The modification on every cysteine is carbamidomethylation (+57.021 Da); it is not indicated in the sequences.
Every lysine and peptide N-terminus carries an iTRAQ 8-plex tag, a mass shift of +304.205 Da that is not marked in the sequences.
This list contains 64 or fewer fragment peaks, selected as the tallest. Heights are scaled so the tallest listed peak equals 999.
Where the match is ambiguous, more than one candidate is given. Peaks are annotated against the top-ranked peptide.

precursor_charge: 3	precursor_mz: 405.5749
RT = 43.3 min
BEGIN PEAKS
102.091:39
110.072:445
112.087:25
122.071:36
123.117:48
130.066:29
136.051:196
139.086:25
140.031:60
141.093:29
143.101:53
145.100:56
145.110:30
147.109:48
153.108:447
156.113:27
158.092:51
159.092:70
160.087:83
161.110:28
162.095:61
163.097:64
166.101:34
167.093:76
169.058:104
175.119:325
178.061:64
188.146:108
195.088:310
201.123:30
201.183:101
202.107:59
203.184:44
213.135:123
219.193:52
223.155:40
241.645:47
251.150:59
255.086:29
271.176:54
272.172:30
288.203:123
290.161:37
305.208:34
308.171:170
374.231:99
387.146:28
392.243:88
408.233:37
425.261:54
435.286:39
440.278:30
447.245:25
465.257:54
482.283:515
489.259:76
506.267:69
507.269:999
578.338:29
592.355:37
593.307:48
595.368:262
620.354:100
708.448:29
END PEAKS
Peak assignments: {"y1": 175.119, "y2": 288.203, "y3": 425.261, "y3^2+": 213.135, "y4": 482.283, "y4^2+": 241.645, "y5": 595.368, "y6": 708.448, "b1": 392.243, "b2": 507.269, "b3": 620.354, "y1-NH3": 158.092, "y2-NH3": 271.176, "y3-NH3": 408.233, "y4-NH3": 465.257, "y5-NH3": 578.338, "b2-H2O": 489.259, "a3": 592.355, "int GH-CO": 167.093, "int GH": 195.088, "int HL-CO": 223.155, "int HL": 251.150, "int LGH": 308.171, "immonium H": 110.072, "immonium R-NH3": 112.087}
Proposed peptides:
#1 SDILGHLR (near certain)
Formula: C46[13C]7H91N16[15N]O15
Calculated mass: 1213.7086 Da
Error: -4.7 ppm
Share of listed intensity explained: 62%
Cleavages seen: 7 of 7
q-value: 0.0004
Precursor neutral mass: 1213.703 Da

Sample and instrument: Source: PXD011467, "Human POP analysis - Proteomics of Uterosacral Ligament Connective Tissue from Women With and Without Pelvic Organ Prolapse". Material from Homo sapiens was analysed. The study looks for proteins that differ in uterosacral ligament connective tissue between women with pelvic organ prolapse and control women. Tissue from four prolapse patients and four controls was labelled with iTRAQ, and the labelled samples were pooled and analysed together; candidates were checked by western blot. The sample: material: uterosacral ligament connective tissue. Digestion enzyme: trypsin. Measurements were performed with Q Exactive as the instrument.